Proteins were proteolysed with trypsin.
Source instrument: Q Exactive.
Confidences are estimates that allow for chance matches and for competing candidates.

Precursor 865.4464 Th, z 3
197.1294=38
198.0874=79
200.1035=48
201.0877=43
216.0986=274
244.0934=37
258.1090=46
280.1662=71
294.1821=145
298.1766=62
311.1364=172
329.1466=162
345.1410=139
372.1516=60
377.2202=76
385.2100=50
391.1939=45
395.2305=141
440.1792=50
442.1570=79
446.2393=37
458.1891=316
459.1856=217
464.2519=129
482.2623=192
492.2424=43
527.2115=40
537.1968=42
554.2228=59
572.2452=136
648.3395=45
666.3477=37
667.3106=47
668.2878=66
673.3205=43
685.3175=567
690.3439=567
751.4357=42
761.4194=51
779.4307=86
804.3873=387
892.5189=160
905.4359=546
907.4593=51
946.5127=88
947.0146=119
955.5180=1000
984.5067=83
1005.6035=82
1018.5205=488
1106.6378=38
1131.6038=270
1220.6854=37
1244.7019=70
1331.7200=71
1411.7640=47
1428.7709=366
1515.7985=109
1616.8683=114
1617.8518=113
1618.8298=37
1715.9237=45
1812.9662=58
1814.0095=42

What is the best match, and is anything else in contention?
{"[+42.0106]-ASQENLPPVTSPSLILTNPTTSER": "99%"}

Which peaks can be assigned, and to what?
197.1294 is internal PV, 198.0874 is internal SQ-H2O, 201.0877 is b2+, 216.0986 is internal SQ, 244.0934 is internal EN, 258.1090 is internal QE, 280.1662 is internal PVT-H2O, 294.1821 is internal PPV, 298.1766 is internal PVT, 311.1364 is b3-H2O+, 329.1466 is b3+, 345.1410 is internal SQE, 372.1516 is internal QEN, 385.2100 is internal PVTS, 391.1939 is y3+, 395.2305 is internal PPVT, 440.1792 is b4-H2O+, 458.1891 is b4+, 459.1856 is internal SQEN, 482.2623 is internal PPVTS, 492.2424 is y4+, 554.2228 is b5-H2O+, 667.3106 is b6-H2O+, 668.2878 is b6-NH3+, 673.3205 is y6-NH3+, 685.3175 is b6+, 690.3439 is y6+, 804.3873 is y7+, 905.4359 is y8+, 946.5127 is y18-H2O++, 947.0146 is y18-H2O++ isotope, 955.5180 is y18++, 1018.5205 is y9+, 1131.6038 is y10+, 1331.7200 is y12+, 1428.7709 is y13+, 1515.7985 is y14+, 1616.8683 is y15+, 1715.9237 is y16+, 1812.9662 is y17+

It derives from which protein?
Uncharacterized protein (FUG_LOCUS337063, A0A2H3HLA7, Gibberella zeae), residues 2 to 25.

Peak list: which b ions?
b2, b3, b4 and b6.

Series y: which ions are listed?
y3, y4, y6, y7, y8, y9, y10, y12, y13, y14, y15, y16, y17 and y18.

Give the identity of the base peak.
m/z 955.5180 is labelled y18++, which refers to the last 18 residues (PPVTSPSLILTNPTTSER), charge 2+.